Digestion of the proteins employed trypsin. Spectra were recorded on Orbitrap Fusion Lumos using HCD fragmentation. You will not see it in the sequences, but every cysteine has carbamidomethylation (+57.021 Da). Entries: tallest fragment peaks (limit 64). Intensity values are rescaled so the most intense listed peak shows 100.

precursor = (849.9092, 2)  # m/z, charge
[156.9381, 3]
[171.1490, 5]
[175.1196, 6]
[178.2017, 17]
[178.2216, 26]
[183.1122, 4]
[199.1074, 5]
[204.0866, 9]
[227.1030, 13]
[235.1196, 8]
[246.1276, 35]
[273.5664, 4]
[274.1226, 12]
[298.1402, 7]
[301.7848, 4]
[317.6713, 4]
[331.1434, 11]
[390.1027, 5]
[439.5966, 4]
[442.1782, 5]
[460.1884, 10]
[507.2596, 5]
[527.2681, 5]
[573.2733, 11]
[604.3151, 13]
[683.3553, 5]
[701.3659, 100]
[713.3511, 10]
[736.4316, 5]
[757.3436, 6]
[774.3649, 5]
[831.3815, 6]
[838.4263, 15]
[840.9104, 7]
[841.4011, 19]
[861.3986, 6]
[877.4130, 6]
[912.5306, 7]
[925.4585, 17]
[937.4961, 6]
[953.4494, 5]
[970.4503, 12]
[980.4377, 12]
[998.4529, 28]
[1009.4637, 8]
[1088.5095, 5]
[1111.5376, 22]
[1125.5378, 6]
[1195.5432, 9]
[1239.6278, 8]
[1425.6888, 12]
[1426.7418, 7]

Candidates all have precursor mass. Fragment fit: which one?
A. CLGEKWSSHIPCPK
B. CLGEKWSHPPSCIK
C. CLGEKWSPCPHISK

CLGEKWSHPPSCIK (B).

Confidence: confident
Peak annotations: y4+ at 507.2596 | y5+ at 604.3151 | y6+ at 701.3659 | y7+ at 838.4263 | y8+ at 925.4585 | y9+ at 1111.5376 | y10+ at 1239.6278 | y12+ at 1425.6888 | y12++ at 713.3511 | b2+ at 274.1226 | b3+ at 331.1434 | b4+ at 460.1884 | b6+ at 774.3649 | b7+ at 861.3986 | b8+ at 998.4529 | y6-H2O+ at 683.3553 | b4-H2O+ at 442.1782 | b6-NH3+ at 757.3436 | b8-H2O+ at 980.4377 | a2+ at 246.1276 | p-H2O++ at 840.9104 | p-NH3++ at 841.4011 | internal HP at 235.1196